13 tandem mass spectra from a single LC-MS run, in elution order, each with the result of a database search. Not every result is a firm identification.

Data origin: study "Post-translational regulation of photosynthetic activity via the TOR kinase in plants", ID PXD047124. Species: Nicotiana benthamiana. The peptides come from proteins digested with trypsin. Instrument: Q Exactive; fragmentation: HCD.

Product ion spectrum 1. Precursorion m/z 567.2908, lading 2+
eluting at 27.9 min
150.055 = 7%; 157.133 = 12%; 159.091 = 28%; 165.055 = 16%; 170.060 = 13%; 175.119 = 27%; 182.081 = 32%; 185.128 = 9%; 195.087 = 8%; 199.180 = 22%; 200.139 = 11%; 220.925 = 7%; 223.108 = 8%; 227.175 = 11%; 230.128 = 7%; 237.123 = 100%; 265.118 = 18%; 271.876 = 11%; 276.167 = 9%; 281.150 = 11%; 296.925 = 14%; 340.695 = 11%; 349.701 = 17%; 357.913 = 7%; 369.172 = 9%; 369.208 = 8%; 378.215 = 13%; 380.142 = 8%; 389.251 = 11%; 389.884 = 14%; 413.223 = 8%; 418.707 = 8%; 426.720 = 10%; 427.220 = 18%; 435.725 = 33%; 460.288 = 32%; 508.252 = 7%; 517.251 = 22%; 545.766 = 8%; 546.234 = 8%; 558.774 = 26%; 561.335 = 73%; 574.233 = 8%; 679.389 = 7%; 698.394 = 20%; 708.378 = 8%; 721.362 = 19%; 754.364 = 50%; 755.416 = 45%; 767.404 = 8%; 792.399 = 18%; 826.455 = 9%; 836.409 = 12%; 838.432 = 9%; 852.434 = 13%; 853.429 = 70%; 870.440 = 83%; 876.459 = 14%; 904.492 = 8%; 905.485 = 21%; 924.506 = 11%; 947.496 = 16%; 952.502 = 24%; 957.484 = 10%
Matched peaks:
182.081	y1 +Y
281.150	y2 +V
876.459	y7
947.496	y8 +A
754.364	b6
853.429	b7 +V
427.220	b7^2
952.502	b8 +V
369.172	b6-NH3^2
836.409	b7-NH3
418.707	b7-NH3^2
230.128	a2
924.506	a8
558.774	prec-NH3^2
159.091	imm(W)
Interpretation: WAQRPDVVY (prob. 99%)

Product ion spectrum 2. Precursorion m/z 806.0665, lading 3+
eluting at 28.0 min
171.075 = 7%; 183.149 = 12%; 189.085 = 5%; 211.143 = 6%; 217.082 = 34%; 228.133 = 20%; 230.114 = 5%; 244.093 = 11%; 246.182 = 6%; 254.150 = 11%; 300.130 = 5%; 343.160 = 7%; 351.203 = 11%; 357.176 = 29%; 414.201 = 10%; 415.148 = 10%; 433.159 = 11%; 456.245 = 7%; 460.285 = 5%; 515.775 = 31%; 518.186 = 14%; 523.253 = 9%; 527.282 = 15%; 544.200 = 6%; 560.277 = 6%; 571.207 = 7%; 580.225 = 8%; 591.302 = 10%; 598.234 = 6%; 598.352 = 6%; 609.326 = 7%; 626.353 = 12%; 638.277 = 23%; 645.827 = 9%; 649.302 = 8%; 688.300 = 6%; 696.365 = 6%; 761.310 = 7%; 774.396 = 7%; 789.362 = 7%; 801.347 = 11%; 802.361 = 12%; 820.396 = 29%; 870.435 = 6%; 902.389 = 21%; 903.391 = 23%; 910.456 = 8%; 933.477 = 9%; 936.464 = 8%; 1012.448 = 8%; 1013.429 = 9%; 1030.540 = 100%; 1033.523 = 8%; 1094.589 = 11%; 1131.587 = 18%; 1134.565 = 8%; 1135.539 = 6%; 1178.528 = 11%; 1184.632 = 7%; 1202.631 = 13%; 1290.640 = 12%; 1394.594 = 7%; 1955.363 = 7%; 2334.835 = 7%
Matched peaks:
246.182	y2 +VK
591.302	y5 +SEE
820.396	y7 +TQ
933.477	y8 +I
1030.540	y9 +P
515.775	y9^2
1131.587	y10 +T
1202.631	y11 +A
228.133	b2 +LN
357.176	b3 +E
456.245	b4 +V
527.282	b5 +A
626.353	b6 +V
1184.632	y11-H2O
936.464	y19-H2O^2
609.326	b6-NH3
598.352	a6
183.149	internal PI-CO
189.085	internal SE-CO
211.143	internal PI
217.082	internal SE
230.114	internal TQ
244.093	internal NE
343.160	internal NEV
414.201	internal NEVA
Interpretation: LNEVAVGGSSNDAATPITQSEEVK (prob. 99%)

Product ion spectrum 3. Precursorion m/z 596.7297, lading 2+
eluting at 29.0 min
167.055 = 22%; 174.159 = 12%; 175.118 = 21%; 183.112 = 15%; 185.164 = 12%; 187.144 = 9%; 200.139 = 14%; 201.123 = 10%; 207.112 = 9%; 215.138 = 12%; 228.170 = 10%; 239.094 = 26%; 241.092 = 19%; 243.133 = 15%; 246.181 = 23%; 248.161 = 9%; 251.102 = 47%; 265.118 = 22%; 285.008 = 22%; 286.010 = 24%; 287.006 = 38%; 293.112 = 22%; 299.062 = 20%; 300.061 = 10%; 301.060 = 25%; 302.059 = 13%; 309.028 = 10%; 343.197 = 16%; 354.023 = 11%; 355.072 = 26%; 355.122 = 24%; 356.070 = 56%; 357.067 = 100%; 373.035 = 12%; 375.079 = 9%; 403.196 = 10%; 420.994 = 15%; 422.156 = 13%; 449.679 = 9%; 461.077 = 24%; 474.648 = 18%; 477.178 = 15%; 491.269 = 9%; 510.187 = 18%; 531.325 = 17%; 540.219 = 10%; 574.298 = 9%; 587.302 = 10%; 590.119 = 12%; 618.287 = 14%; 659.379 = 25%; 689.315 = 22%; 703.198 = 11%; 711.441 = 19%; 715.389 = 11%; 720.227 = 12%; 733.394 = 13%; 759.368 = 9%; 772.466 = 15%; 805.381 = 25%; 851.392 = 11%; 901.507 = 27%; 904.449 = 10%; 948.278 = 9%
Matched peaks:
246.181	y2 +VK
491.269	y4 +MN
733.394	y6 +EL
228.170	y2-H2O
343.197	y3-NH3
715.389	y6-H2O
Interpretation: DYQELMNVK with an iron(III) ion in place of three protons (+52.911 Da) (unlocalised) (prob. 40%)

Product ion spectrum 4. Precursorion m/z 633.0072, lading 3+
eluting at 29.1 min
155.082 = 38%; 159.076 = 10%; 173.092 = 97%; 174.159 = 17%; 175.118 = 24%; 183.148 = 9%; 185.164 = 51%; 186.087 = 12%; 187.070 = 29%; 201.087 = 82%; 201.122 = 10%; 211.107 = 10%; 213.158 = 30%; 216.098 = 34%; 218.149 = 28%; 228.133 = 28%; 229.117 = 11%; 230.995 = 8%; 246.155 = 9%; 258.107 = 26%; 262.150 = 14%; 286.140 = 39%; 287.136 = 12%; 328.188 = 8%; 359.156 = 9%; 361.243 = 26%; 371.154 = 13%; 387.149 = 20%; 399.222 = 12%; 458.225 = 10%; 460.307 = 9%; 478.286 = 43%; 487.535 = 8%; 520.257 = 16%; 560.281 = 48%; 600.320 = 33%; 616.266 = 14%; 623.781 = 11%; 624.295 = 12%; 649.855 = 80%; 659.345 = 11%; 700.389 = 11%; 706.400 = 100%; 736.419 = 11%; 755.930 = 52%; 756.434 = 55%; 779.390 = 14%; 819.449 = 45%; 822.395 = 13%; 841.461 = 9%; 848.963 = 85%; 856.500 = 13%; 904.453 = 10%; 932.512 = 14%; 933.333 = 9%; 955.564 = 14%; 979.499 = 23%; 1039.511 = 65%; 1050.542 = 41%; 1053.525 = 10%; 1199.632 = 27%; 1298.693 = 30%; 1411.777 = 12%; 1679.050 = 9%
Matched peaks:
218.149	y2 +AK
700.389	y7
856.500	y8 +R
955.564	y9 +V
478.286	y9^2
1199.632	y11 +ED
600.320	y11^2
1298.693	y12 +V
649.855	y12^2
1411.777	y13 +I
706.400	y13^2
755.930	y14^2 +V
848.963	y16^2 +GE
201.087	b2 +AE
258.107	b3 +G
387.149	b4 +E
201.122	y2-NH3
173.092	a2
359.156	a4
159.076	internal EG-CO
185.164	internal VI-CO
186.087	internal GQ
187.070	internal EG
211.107	internal EV-H2O
213.158	internal VI
229.117	internal EV
286.140	internal GEV
399.222	internal GEVI
756.434	y14^2 M+1
Interpretation: AEGEVIVEDVRPSIGQAK (prob. 99%)

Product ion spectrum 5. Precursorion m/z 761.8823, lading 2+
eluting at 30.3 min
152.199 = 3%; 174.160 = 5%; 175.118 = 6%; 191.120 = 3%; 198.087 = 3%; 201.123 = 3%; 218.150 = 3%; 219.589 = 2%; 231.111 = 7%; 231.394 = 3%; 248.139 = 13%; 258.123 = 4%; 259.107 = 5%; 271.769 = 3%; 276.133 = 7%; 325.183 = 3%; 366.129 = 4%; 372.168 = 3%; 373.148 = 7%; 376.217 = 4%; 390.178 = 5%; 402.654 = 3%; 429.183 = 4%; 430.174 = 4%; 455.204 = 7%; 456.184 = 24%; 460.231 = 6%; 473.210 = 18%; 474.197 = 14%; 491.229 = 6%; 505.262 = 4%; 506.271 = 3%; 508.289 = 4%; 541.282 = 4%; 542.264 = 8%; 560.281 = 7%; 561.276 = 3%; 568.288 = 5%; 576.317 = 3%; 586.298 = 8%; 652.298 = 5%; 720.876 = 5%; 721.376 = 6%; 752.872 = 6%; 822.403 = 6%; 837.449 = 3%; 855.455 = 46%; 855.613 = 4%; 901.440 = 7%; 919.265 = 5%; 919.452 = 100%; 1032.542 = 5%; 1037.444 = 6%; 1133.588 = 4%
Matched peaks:
218.150	y2 +AK
376.217	y4 +GT
505.262	y5 +E
652.298	y6 +M(ox)
822.403	y8 +GL
919.452	y9 +P
460.231	y9^2
1032.542	y10 +I
1133.588	y11 +T
276.133	b2 +QF
390.178	b3 +N
491.229	b4 +T
201.123	y2-NH3
855.455	y9-CH4SO
901.440	y9-H2O
258.123	b2-H2O
259.107	b2-NH3
372.168	b3-H2O
373.148	b3-NH3
473.210	b4-H2O
474.197	b4-NH3
586.298	b5-H2O
248.139	a2
752.872	prec-H2O^2
Interpretation: QFNTIPGLM(ox)EGTAK (prob. 99%)

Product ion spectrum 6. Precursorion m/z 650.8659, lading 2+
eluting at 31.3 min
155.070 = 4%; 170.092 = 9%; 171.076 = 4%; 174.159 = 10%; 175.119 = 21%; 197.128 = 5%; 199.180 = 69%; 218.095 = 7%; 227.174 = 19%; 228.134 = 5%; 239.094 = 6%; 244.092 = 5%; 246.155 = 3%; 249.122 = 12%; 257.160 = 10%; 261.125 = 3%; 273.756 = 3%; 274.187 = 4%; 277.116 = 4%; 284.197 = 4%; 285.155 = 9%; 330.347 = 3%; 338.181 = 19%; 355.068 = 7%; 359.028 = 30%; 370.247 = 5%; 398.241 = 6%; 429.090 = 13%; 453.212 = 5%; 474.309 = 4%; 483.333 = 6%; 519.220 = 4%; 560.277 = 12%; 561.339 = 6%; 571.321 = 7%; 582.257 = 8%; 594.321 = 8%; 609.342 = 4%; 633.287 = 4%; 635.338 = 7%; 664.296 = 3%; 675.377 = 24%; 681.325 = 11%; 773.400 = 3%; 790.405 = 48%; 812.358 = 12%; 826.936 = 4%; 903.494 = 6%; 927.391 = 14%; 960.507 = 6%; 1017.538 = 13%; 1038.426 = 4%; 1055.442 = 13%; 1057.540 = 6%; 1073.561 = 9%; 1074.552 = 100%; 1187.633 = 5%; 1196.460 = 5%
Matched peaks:
175.119	y1 +R
274.187	y2 +V
474.309	y4 +SI
561.339	y5 +S
675.377	y6 +N
790.405	y7 +N(deam)
903.494	y8 +L
960.507	y9 +G
1017.538	y10 +G
1074.552	y11 +G
1187.633	y12 +L
594.321	y12^2
227.174	b2 +LL
284.197	b3 +G
398.241	b5 +GG
257.160	y2-NH3
370.247	y3-NH3
1057.540	y11-NH3
199.180	a2
228.134	internal LGG
285.155	internal LGGG
Interpretation: LLGGGLN(deam)NSSIVR (prob. 98%)

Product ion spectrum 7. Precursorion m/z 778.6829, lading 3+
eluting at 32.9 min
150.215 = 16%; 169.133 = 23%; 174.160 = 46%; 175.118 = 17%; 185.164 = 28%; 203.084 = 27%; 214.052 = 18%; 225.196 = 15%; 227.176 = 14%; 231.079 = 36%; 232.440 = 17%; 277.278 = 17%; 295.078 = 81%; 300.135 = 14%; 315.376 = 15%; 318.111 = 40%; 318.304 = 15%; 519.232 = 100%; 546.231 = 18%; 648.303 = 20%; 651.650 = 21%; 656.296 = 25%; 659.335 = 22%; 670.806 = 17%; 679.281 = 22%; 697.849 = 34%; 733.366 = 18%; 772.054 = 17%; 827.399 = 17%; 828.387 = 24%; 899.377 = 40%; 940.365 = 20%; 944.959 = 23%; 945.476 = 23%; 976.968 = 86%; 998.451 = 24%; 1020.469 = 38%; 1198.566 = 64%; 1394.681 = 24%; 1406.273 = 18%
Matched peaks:
175.118	y1 +R
519.232	y4 +PSC(cam)
656.296	y5 +H
899.377	y7 +EN
998.451	y8 +V
1198.566	y10 +SL
1394.681	y12 +PV
697.849	y12^2
828.387	y14^2 +M(ox)N
976.968	y17^2 +PSL
651.650	y17^3
1020.469	y18^2 +S
295.078	b2 +M(diox)M
679.281	b6
940.365	b8 +M(ox)N
203.084	y3-NH3^2
Interpretation: M(diox)MSPSLM(ox)NPVSLVENHPSC(cam)R (prob. 45%); or MM(diox)SPSLM(ox)NPVSLVENHPSC(cam)R (prob. 45%)
Positional isomers that this scan does not fully resolve.

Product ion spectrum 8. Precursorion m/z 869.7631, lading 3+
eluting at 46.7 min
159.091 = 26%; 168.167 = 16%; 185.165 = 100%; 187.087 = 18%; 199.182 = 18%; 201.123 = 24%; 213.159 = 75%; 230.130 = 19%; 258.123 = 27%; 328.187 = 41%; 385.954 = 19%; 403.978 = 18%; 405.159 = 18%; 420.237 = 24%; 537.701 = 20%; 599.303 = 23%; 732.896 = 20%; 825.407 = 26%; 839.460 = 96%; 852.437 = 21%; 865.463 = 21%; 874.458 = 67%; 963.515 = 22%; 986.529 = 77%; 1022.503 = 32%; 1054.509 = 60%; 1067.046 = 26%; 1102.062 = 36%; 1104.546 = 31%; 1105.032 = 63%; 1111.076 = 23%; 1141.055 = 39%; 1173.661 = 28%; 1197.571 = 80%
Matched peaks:
1173.661	y12
732.896	y15^2 +GPH
874.458	y17^2 +PW
1104.546	y21^2
1197.571	y23^2 +DA
213.159	b2 +VL
328.187	b3 +D
865.463	y17-H2O^2
185.165	a2
159.091	imm(W)
Interpretation: VLDATDDEPWGPHGTALAEIAQATK with an M+1 precursor (prob. 90%)

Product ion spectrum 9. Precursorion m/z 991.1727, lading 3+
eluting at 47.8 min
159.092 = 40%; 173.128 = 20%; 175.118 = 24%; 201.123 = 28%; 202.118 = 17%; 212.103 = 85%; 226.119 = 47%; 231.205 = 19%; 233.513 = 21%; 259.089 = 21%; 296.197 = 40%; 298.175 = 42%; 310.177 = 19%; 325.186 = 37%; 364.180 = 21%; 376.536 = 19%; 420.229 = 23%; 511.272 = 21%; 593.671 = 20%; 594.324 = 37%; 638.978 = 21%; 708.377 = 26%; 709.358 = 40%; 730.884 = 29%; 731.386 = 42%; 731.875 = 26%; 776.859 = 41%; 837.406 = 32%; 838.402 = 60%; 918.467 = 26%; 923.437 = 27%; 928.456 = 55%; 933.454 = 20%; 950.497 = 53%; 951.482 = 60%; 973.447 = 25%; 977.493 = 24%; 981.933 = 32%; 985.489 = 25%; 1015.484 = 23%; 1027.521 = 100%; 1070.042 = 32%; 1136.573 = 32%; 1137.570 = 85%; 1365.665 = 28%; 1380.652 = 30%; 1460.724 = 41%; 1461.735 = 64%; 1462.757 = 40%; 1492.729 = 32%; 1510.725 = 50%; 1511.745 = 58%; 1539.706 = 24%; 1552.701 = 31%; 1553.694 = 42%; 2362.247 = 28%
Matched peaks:
310.177	y2 +YK
594.324	y5 +GVQ
709.358	y6 +N(deam)
838.402	y7 +E
951.482	y8 +L
1137.570	y9 +W
1461.735	y12 +PNL
731.386	y12^2
201.123	b2 +VT
928.456	b8
1027.521	b9 +V
1510.725	b14
933.454	y8-H2O
296.197	b3-H2O
1380.652	b13-NH3
1492.729	b14-H2O
173.128	a2
985.489	prec-NH3^3
212.103	internal PN
298.175	internal SLP
325.186	internal LPN
511.272	internal PNLW
159.092	imm(W)
Interpretation: VTLYQDAHVPEGSLPNLWLEN(deam)GVQYK (prob. 65%); or VTLYQDAHVPEGSLPN(deam)LWLENGVQYK (prob. 20%); or VTLYQDAHVPEGSLPNLWLENGVQYK with an M+1 precursor (prob. 5%)
Deamidation and a 13C precursor both add about 1 Da.

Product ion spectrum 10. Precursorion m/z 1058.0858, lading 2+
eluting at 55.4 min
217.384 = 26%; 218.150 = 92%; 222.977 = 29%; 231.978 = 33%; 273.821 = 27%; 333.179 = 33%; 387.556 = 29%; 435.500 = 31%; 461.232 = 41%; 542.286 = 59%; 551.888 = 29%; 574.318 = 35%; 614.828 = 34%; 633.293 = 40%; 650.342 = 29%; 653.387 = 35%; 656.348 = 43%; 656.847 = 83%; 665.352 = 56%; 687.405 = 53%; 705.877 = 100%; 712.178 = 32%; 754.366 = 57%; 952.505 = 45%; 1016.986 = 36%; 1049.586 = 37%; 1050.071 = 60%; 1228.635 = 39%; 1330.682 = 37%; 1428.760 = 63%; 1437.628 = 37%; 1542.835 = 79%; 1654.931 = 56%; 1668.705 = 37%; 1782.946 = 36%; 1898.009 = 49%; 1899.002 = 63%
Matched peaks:
218.150	y2 +AK
333.179	y3 +D
461.232	y4 +Q
574.318	y5 +L
687.405	y6 +L
542.286	b4
754.366	b6 +PD
952.505	b8 +VV
1228.635	b10 +YL
614.828	b10^2
665.352	b11^2 +T
1428.760	b12 +V
1654.931	b14 +LL
1898.009	b16 +QD
656.348	b11-H2O^2
656.847	b11-NH3^2
705.877	b12-H2O^2
1049.586	prec-NH3^2
1899.002	b16 M+1
Interpretation: WAQRPDVVYLTVLLQDAK (prob. 75%)

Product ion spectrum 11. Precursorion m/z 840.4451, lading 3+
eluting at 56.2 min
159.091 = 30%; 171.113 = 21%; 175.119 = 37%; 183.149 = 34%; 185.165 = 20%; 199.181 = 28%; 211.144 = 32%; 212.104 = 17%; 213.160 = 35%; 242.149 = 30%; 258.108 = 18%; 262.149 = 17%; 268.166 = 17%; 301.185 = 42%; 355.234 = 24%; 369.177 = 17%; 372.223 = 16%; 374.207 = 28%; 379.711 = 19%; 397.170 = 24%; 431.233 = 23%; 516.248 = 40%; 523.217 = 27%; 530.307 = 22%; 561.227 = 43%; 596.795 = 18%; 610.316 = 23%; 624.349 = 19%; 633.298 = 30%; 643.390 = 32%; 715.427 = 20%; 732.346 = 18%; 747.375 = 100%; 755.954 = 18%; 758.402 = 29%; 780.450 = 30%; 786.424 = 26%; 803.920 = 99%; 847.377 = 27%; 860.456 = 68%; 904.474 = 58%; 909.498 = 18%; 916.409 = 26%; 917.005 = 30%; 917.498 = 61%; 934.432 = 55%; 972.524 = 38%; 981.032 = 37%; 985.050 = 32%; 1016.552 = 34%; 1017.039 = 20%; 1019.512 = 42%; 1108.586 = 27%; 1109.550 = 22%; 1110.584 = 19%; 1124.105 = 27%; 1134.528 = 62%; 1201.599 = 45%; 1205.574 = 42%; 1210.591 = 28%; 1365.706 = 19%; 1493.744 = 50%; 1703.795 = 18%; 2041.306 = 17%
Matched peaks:
175.119	y1 +R
431.233	y4 +NAA
530.307	y5 +V
643.390	y6 +I
780.450	y7 +H
1108.586	y10 +EAQ
1365.706	y12 +EQ
1493.744	y14 +GA
747.375	y14^2
803.920	y15^2 +L
860.456	y16^2 +L
917.005	y17^2 +L
981.032	y18^2 +Q
610.316	y11-NH3^2
972.524	y18-NH3^2
242.149	internal LGA
258.108	internal GAE
355.234	internal IQL
Interpretation: GSQNGIQLLLGAEQEAQHIVNAAR with an M+2 precursor (prob. 85%); or GSQN(deam)GIQLLLGAEQEAQHIVNAAR with an M+1 precursor (prob. 10%)
Deamidation and a 13C precursor both add about 1 Da.

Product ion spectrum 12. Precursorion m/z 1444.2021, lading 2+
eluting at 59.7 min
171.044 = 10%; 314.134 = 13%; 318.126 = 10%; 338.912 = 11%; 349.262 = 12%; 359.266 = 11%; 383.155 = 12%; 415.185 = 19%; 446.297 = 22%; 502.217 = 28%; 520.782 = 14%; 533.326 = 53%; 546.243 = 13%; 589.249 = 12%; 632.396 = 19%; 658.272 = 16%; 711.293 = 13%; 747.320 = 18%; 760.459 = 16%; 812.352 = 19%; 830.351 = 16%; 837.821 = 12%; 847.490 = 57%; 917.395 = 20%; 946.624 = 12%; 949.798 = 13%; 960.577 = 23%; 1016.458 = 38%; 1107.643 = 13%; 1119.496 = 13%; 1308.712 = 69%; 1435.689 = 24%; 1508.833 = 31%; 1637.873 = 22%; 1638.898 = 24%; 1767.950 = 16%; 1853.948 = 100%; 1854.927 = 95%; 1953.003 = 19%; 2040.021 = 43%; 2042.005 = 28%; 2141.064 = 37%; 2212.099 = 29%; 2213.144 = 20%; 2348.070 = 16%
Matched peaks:
359.266	y3 +LVK
446.297	y4 +S
533.326	y5 +S
632.396	y6 +V
760.459	y7 +Q
847.490	y8 +S
960.577	y9 +I
1107.643	y10 +F
1308.712	y12 +SN
1508.833	y14 +SI
1637.873	y15 +E
1853.948	y17 +SE
1953.003	y18 +V
2040.021	y19 +S
2141.064	y20 +T
2212.099	y21 +A
502.217	b5
589.249	b6 +S
747.320	b8 +SA
383.155	b4-H2O
658.272	b7-H2O
830.351	b9-H2O
917.395	b10-H2O
1016.458	b11-H2O
1435.689	prec-NH3^2
314.134	internal PSE
415.185	internal PSET
Interpretation: SPSETSSATSVSEESISNFISQVSSLVK (prob. 75%)

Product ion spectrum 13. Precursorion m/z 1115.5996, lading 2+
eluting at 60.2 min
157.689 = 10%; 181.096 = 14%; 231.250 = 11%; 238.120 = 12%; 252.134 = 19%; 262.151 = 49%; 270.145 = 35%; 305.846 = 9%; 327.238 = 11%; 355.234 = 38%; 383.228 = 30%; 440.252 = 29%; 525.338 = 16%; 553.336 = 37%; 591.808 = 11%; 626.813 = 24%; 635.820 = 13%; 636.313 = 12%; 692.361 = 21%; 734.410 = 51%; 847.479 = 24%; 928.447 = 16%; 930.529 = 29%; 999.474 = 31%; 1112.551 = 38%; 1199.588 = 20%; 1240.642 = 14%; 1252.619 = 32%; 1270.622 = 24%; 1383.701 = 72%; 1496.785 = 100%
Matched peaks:
734.410	y7
847.479	y8 +I
928.447	b9
999.474	b10 +A
1112.551	b11 +L
1199.588	b12 +S
1270.622	b13 +A
635.820	b13^2
1383.701	b14 +I
692.361	b14^2
1496.785	b15 +I
1252.619	b13-H2O
626.813	b13-H2O^2
252.134	internal PTA-H2O
270.145	internal PTA
355.234	internal AIGI
383.228	internal IPTA
440.252	internal PTAIG
553.336	internal PTAIGI
Interpretation: TSSSDHLSLALSAIIPTAIGIY (prob. 90%)